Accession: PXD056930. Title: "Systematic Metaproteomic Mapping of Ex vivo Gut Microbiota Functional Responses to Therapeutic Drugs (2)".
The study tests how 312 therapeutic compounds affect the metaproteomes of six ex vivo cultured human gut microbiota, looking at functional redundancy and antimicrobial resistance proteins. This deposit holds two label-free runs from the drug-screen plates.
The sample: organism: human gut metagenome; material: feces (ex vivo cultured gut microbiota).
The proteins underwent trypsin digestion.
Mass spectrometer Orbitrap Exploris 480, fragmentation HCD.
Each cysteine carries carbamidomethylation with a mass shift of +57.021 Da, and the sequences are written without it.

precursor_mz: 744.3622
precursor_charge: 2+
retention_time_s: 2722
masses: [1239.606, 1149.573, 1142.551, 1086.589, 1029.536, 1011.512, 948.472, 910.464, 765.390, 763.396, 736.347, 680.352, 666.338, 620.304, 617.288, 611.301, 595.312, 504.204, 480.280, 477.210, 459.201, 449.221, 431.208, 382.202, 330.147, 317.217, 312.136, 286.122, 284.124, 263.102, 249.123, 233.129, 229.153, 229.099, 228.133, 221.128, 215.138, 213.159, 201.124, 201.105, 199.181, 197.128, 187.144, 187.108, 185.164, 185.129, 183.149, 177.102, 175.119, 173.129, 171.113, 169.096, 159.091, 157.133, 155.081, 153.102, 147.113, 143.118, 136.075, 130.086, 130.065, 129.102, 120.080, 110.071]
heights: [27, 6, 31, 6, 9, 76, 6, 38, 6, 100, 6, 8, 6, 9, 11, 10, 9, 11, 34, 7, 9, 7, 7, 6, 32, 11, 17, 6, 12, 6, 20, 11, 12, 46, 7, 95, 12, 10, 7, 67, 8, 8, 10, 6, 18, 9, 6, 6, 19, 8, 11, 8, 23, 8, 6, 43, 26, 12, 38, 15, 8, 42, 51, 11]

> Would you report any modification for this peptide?
The answer is no.

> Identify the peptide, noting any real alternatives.
TFPMTFPADYGIK (prob. 99%)

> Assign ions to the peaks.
[(120.080, "imm F"), (129.102, "y1-H2O"), (130.086, "y1-NH3"), (136.075, "imm Y"), (143.118, "internal-GI-CO"), (147.113, "y1"), (169.096, "internal-PA"), (171.113, "internal-GI"), (201.105, "internal-PM-CO"), (221.128, "a2"), (229.099, "internal-PM"), (249.123, "b2"), (284.124, "internal-PAD"), (312.136, "internal-PMT-H2O"), (317.217, "y3"), (330.147, "internal-PMT"), (382.202, "y7^2+"), (459.201, "b4-H2O"), (480.280, "y4"), (504.204, "internal-PADYG"), (595.312, "y5"), (611.301, "y11-H2O^2+"), (617.288, "internal-PADYGI"), (620.304, "y11^2+"), (666.338, "y6"), (763.396, "y7"), (910.464, "y8"), (1011.512, "y9"), (1142.551, "y10"), (1239.606, "y11")]